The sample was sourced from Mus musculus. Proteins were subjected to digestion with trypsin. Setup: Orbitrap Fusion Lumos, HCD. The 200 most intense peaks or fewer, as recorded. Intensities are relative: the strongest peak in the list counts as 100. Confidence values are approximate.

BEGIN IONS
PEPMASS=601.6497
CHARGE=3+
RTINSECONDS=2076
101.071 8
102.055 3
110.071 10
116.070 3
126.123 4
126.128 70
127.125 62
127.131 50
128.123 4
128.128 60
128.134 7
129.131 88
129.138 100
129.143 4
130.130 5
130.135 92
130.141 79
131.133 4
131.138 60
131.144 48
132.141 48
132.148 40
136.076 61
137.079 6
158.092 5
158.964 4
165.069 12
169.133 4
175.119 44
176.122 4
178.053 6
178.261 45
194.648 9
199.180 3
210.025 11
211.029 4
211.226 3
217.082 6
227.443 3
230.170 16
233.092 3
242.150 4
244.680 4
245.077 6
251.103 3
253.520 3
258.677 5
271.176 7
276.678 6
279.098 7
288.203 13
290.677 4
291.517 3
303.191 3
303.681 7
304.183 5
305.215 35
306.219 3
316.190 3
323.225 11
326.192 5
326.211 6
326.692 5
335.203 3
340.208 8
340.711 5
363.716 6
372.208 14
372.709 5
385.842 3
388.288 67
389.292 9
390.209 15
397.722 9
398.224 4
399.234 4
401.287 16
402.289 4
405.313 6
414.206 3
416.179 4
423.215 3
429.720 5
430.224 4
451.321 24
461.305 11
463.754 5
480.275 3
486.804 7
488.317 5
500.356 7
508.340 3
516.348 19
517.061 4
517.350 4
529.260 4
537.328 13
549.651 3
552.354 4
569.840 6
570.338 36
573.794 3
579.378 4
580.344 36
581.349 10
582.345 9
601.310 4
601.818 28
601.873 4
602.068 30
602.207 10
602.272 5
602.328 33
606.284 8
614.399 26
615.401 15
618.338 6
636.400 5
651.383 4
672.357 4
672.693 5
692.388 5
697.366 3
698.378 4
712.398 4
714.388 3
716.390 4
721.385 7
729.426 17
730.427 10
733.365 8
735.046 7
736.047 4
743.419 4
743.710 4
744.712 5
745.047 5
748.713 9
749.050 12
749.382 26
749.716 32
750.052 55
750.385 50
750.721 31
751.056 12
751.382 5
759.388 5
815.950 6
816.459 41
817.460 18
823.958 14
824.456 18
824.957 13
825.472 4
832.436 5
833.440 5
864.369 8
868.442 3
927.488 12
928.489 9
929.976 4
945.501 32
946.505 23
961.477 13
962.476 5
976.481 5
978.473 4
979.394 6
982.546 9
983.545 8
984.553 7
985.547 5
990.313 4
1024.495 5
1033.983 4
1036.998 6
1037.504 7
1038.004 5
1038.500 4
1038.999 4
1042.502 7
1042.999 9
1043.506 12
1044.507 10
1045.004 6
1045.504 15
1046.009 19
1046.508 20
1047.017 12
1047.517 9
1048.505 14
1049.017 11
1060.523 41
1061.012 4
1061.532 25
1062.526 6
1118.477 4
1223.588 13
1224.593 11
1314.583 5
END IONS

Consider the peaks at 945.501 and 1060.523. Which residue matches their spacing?
The difference is 115.022, which corresponds to aspartate (D), residue mass 115.027.

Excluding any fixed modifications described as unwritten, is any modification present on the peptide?
Yes, namely oxidation on M1 and a TMTpro tag on K2.

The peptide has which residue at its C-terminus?
R, that is, arginine.

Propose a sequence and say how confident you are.
M[Oxidation]K[TMTpro]YDESDNVLIR
Conf.: very strong, 99%

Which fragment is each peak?
mz,ion
102.055,immonium E
126.123,tag reporter
126.128,tag reporter
127.125,tag reporter
127.131,tag reporter
128.123,tag reporter
128.128,tag reporter
128.134,tag reporter
129.131,tag reporter
129.138,tag reporter
129.143,tag reporter
130.130,tag reporter
130.135,tag reporter
130.141,tag reporter
131.133,tag reporter
131.138,tag reporter
131.144,tag reporter
132.141,tag reporter
132.148,tag reporter
136.076,immonium Y
137.079,immonium Y iso1
158.092,y1-NH3
175.119,y1
176.122,y1 iso1
271.176,y2-NH3
288.203,y2
290.677,b2^2
305.215,intact tag
306.219,intact tag iso1
372.208,b3^2
372.709,b3^2 iso1
401.287,y3
402.289,y3 iso1
416.179,internal SDNV
429.720,b4^2
430.224,b4^2 iso1
500.356,y4
516.348,b2-CH4SO
517.350,b2-CH4SO iso1
552.354,a2
580.344,b2
581.349,b2 iso1
614.399,y5
615.401,y5 iso1
712.398,y6-NH3
729.426,y6
730.427,y6 iso1
816.459,y7
817.460,y7 iso1
927.488,y8-H2O
928.489,y8-H2O iso1
945.501,y8
946.505,y8 iso1
1060.523,y9
1061.532,y9 iso1
1223.588,y10
1224.593,y10 iso1

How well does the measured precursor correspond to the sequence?
Taking 601.6474 as the calculated m/z, the error equals +3.8 ppm.

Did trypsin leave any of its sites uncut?
Count: 1. Location: after K2.

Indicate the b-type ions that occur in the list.
b2, b3 and b4.